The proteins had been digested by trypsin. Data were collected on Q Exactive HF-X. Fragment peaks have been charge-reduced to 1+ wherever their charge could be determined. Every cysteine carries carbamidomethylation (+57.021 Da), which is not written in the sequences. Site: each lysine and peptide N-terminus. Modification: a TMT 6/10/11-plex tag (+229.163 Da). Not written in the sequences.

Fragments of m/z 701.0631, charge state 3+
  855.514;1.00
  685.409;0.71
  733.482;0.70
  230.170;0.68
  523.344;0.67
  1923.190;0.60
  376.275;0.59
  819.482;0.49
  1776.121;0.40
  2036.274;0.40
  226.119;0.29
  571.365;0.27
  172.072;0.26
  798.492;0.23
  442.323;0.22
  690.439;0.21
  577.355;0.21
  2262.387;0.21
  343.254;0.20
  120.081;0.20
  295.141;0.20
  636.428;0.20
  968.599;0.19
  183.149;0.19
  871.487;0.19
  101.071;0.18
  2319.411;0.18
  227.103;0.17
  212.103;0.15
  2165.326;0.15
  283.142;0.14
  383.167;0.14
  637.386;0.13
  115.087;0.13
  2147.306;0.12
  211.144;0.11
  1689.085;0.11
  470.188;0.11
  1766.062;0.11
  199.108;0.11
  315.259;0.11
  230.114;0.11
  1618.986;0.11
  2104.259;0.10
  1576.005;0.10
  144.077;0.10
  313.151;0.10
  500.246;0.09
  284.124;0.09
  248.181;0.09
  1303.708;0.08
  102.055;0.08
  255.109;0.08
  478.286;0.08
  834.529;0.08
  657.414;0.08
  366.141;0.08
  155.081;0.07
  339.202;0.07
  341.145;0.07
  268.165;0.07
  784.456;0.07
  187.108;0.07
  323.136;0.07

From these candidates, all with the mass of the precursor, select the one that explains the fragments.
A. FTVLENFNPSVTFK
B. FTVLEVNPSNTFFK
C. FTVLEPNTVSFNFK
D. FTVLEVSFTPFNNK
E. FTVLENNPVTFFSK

The answer is C. Matched b and y ions stand at 6 for A, 6 for B, 9 for C, 5 for D and 5 for E.

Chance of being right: 99%
Matched peaks: 102.055 is imm. E, 120.081 is imm. F, 230.170 is tag ion, 295.141 is internal PNT-H2O, 313.151 is internal PNT, 323.136 is internal EPN-H2O, 341.145 is internal EPN, 376.275 is y1, 478.286 is b2, 523.344 is y2, 577.355 is b3, 637.386 is y3, 690.439 is b4, 784.456 is y4, 819.482 is b5, 871.487 is y5